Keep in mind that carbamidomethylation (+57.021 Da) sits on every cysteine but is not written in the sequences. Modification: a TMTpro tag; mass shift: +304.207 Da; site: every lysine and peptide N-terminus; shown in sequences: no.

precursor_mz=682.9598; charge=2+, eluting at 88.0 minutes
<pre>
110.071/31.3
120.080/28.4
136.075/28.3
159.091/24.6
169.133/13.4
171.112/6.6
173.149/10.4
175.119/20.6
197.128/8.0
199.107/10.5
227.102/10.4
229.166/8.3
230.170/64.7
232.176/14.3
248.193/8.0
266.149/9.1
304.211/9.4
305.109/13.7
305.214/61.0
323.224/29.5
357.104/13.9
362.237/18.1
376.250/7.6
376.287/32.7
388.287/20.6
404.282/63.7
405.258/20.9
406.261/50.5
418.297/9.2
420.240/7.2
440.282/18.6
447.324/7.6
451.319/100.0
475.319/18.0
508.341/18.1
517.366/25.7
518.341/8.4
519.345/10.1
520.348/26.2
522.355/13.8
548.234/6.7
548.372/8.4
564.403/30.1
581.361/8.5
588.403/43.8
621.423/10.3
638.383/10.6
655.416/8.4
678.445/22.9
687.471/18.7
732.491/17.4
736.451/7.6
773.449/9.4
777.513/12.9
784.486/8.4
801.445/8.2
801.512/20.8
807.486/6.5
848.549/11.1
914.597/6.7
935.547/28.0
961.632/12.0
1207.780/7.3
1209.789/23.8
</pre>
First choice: VIAVNLK - almost certain, 99%
Molecular formula: C51[13C]14H115N11[15N]4O15; Calculated mass: 1363.9048 Da; Error: +0.2 ppm; Backbone bonds with an ion: 6 of 6; From protein: (3R)-3-hydroxyacyl-CoA dehydrogenase (Hsd17b8, P50171); Organism: Mus musculus; Order not shown by the fragments: none
Identified fragments:
<pre>
110.071/31.3 = ?
120.080/28.4 = ?
136.075/28.3 = ?
159.091/24.6 = ?
169.133/13.4 = ?
171.112/6.6 = ?
173.149/10.4 = ?
175.119/20.6 = ?
197.128/8.0 = ?
199.107/10.5 = ?
227.102/10.4 = ?
229.166/8.3 = ?
230.170/64.7 = ?
232.176/14.3 = ?
248.193/8.0 = ?
266.149/9.1 = ?
304.211/9.4 = ?
305.109/13.7 = ?
305.214/61.0 = whole tag
323.224/29.5 = ?
357.104/13.9 = ?
362.237/18.1 = ?
376.250/7.6 = ?
376.287/32.7 = a1
388.287/20.6 = ?
404.282/63.7 = b1
405.258/20.9 = ?
406.261/50.5 = ?
418.297/9.2 = ?
420.240/7.2 = ?
440.282/18.6 = ?
447.324/7.6 = ?
451.319/100.0 = y1
475.319/18.0 = ?
508.341/18.1 = ?
517.366/25.7 = b2
518.341/8.4 = ?
519.345/10.1 = ?
520.348/26.2 = ?
522.355/13.8 = ?
548.234/6.7 = ?
548.372/8.4 = ?
564.403/30.1 = y2
581.361/8.5 = ?
588.403/43.8 = b3
621.423/10.3 = ?
638.383/10.6 = ?
655.416/8.4 = ?
678.445/22.9 = y3
687.471/18.7 = b4
732.491/17.4 = ?
736.451/7.6 = ?
773.449/9.4 = ?
777.513/12.9 = y4
784.486/8.4 = b5-NH3
801.445/8.2 = ?
801.512/20.8 = b5
807.486/6.5 = ?
848.549/11.1 = y5
914.597/6.7 = b6
935.547/28.0 = ?
961.632/12.0 = y6
1207.780/7.3 = ?
1209.789/23.8 = ?
</pre>

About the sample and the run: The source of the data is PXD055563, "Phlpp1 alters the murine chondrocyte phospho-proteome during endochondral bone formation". The sample is from Mus musculus. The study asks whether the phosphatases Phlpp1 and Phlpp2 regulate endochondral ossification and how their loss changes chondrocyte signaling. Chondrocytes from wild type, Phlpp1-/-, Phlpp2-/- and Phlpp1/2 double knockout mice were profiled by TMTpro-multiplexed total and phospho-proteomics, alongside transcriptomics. Conditions of this sample: material: chondrocytes; extract: total protein (unenriched); fraction: 10. Proteolytic enzyme: trypsin. Mass spectrometer used: Orbitrap Fusion Lumos.